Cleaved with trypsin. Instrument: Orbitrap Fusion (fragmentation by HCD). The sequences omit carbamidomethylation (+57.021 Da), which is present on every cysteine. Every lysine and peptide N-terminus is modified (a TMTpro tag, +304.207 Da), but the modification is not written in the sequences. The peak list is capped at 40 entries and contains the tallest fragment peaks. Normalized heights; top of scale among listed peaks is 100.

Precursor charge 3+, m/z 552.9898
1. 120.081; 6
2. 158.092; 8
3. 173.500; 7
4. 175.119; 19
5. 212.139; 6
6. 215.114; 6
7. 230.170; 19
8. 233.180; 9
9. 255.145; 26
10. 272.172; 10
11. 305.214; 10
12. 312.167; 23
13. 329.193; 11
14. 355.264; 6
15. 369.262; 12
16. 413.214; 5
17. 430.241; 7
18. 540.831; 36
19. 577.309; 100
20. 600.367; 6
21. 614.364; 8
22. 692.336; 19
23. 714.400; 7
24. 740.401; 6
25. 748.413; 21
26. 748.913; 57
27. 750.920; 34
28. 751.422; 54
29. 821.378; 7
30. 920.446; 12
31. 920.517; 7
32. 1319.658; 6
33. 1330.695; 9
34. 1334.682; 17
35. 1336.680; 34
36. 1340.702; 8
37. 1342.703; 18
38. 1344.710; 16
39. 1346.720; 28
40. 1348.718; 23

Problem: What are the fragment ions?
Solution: 120.081 is immonium F, 158.092 is y1-NH3, 175.119 is y1, 255.145 is y2-NH3, 272.172 is y2, 305.214 is cleaved tag, 312.167 is y3-NH3, 329.193 is y3, 369.262 is b1++, 413.214 is y4-NH3, 430.241 is y4, 540.831 is b4++, 577.309 is y5, 614.364 is b5++, 692.336 is y6, 821.378 is y7, 920.446 is y8

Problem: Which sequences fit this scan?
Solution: KVEDFTGPR, secure